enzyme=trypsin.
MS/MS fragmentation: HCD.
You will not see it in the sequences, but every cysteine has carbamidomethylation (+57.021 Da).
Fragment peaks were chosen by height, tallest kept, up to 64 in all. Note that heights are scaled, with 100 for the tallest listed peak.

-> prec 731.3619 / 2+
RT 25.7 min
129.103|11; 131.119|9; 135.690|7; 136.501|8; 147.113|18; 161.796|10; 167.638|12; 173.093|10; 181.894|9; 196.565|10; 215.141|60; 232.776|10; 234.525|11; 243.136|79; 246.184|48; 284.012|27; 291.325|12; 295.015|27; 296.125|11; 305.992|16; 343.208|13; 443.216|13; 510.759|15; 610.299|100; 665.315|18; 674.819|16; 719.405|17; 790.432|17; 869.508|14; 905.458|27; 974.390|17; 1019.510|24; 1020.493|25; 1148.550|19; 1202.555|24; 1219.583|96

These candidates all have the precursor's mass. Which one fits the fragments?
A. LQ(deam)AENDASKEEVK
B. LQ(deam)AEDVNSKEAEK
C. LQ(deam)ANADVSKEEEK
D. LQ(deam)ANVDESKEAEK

Option A, LQ(deam)AENDASKEEVK. Looking at matched b and y ions, we get 12 for A, 8 for B, 6 for C and 6 for D.

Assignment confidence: firm, 99%
Assignments: y1-H2O 129.103; y1 147.113; a2 215.141; b2 243.136; y2 246.184; b4 443.216; y11^2 610.299; y12^2 674.819; y6 719.405; y7 790.432; y8 905.458; y9 1019.510; y10 1148.550; y11-NH3 1202.555; y11 1219.583